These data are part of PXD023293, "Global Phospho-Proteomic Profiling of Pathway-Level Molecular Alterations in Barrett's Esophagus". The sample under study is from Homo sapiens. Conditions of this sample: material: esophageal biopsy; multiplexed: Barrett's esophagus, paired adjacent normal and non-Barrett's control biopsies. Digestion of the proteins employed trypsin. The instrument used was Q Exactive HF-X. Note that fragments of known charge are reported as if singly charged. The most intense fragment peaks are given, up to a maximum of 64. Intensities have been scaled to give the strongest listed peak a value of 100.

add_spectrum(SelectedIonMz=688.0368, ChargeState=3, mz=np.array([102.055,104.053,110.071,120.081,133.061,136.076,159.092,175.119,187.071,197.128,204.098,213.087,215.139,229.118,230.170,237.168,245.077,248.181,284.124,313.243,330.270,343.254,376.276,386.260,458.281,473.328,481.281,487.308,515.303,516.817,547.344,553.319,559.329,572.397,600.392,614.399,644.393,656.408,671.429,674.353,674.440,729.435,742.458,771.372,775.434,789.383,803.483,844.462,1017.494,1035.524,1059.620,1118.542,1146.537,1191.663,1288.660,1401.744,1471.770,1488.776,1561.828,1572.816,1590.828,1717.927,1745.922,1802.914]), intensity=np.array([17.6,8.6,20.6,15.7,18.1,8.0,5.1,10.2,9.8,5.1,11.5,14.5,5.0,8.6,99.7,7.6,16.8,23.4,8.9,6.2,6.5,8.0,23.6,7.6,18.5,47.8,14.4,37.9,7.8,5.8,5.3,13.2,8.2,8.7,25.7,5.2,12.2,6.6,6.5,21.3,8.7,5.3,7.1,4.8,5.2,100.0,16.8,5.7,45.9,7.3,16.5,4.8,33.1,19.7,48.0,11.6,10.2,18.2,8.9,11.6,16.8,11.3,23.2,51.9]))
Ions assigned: 133.061 is y1 +N, 204.098 is y2 +A, 674.440 is y4 +K[+229.1629]I, 803.483 is y5 +E, 343.254 is b1 +[+229.1629]-L, 458.281 is b2 +D, 559.329 is b3 +T, 674.353 is b4 +D, 789.383 is b5 +D, 1017.494 is b7 +LD, 1146.537 is b8 +E, 1745.922 is b11 +IEK[+229.1629], 187.071 is y2-NH3, 771.372 is b5-H2O, 1118.542 is a8, 1717.927 is a11, 600.392 is int(IEK[+229.1629]), 671.429 is int(EK[+229.1629]IA), 729.435 is int(EIEK[+229.1629]), 102.055 is imm. E, 230.170 is tag ion
Leading candidate: [+229.1629]-LDTDDLDEIEK[+229.1629]IAN
P(correct): 0.99
Modifications: a TMT 6/10/11-plex tag on the N-terminus and a TMT 6/10/11-plex tag on K11
Mass error: +0.1 ppm
Cleavages seen: 12 of 13
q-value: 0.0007
Measured neutral mass: 2061.089 Da
Order not fixed by the main ion series: L6-D7